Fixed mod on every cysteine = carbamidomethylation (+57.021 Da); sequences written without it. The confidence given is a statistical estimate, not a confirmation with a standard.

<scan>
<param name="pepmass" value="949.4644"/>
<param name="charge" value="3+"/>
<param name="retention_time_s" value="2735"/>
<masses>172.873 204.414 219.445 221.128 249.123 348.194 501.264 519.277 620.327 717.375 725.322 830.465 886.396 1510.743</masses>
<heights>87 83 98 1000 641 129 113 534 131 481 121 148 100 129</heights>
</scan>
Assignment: TFVSETADDIEKNQFYQLPTPTSSK
How sure: 0.90
Theoretical neutral mass: 2845.3658 Da | Backbone bonds with an ion: 7 of 24 | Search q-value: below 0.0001 | Protein match: Pheromone alpha factor receptor (STE2, D6VTK4) | Protein's organism: Saccharomyces cerevisiae | Observed mass: 2845.371 Da | Order taken from the database: T1-F2, S4-K12, N13-Q17, P21-K25
Identified fragments:
mz,ion
221.128,a2+
249.123,b2+
348.194,b3+
501.264,y5-H2O+
519.277,y5+
620.327,y6+
717.375,y7+
830.465,y8+
1510.743,y13+

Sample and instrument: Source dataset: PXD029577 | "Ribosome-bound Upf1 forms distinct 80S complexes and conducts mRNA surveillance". Sample from Saccharomyces cerevisiae. Conditions of this sample: method: Orbitrap Fusion Lumos, C-terminal FLAG tag dataset. Protein cleavage by trypsin.